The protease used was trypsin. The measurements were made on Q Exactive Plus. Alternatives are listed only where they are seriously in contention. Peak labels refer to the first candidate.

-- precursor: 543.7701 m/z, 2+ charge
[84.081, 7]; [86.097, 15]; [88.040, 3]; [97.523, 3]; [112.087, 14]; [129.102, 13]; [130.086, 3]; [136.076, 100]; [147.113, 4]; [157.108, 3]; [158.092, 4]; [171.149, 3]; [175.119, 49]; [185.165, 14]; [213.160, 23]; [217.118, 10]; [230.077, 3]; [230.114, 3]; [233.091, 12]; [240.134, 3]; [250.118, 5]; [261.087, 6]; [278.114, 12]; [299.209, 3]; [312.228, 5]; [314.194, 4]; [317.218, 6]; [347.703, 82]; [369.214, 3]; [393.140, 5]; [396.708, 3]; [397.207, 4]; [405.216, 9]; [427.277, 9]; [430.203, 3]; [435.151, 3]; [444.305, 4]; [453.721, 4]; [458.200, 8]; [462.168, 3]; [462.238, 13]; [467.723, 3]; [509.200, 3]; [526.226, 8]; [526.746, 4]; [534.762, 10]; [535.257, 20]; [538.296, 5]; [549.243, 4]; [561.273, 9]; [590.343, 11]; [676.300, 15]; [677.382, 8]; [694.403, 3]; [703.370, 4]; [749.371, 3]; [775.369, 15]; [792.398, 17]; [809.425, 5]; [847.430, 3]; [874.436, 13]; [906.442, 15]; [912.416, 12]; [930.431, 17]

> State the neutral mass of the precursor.
1085.526 Da = 2 × (m/z − 1.00728).

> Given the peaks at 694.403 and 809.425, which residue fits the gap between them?
The distance between the peaks is 115.022, which fits the residue mass of aspartate (D), 115.027.

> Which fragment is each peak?
86.10: immonium L/I, 88.04: immonium D, 112.09: immonium R-NH3, 136.08: immonium Y, 157.11: y1-H2O, 158.09: y1-NH3, 175.12: y1, 230.08: internal-ND, 250.12: a2, 261.09: b2-NH3, 278.11: b2, 314.19: y2-NH3, 347.70: y5++, 393.14: b3, 396.71: y6-NH3++, 405.22: y6++, 427.28: y3-NH3, 444.31: y3, 453.72: y7-NH3++, 462.24: y7++, 534.76: p-H2O++, 535.26: p-NH3++, 590.34: y4-NH3, 694.40: y5, 792.40: y6-NH3, 809.43: y6, 906.44: y7-NH3, 912.42: b7

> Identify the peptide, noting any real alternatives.
YNDSYLRR
Assignment confidence: very strong

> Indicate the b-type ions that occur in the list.
b2, b3 and b7.

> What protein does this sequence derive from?
Phragmoplastin DRP1A (DRP1A, P42697), residues 513 to 520; it is shared, with other genes numbering 1.

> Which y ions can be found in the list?
y1, y3, y5, y6 and y7.